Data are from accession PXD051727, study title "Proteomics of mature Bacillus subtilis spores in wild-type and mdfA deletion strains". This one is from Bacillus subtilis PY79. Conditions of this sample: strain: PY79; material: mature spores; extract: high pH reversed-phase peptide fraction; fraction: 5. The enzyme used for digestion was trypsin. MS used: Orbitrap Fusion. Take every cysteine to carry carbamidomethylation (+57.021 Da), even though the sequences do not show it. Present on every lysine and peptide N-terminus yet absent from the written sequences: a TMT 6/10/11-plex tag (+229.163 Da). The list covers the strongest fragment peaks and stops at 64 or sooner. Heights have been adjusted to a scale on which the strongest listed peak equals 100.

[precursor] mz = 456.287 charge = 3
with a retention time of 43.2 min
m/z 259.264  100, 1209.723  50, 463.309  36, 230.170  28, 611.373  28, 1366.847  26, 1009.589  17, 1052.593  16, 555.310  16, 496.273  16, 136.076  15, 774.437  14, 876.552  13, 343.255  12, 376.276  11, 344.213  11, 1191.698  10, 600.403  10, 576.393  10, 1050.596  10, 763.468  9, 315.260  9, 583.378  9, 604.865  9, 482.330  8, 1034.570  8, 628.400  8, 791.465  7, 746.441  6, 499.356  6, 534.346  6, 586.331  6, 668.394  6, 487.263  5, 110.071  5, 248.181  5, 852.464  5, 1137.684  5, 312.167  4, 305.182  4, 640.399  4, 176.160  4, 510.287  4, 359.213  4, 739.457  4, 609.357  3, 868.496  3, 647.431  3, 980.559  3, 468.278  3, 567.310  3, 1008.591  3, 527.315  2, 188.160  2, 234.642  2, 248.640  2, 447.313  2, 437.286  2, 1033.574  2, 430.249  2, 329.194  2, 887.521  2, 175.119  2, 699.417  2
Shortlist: {"IREYISK": "99%"}
Formula: C57[13C]8H109N13[15N]2O16; Explained intensity: 38%; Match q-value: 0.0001; From protein: Small ribosomal subunit protein uS3 (rpsC, P21465); Location: 38-44; Measured neutral mass: 1365.839 Da
Peak assignments: 136.076 = Imm-Y; 230.170 = whole tag; 315.260 = a1; 343.255 = b1; 376.276 = y1; 463.309 = y2; 482.330 = b2-NH3; 499.356 = b2; 576.393 = y3; 600.403 = a3; 611.373 = b3-NH3; 628.400 = b3; 739.457 = y4; 763.468 = a4; 774.437 = b4-NH3; 791.465 = b4; 868.496 = y5; 887.521 = b5-NH3; 1366.847 = prec
Probable co-eluting peptide: NPNIIVGTPGR (3+), giving 175.119 = y1; 329.194 = y3; 487.263 = y5; 555.310 = b3; 586.331 = y6; 668.394 = b4; 699.417 = y7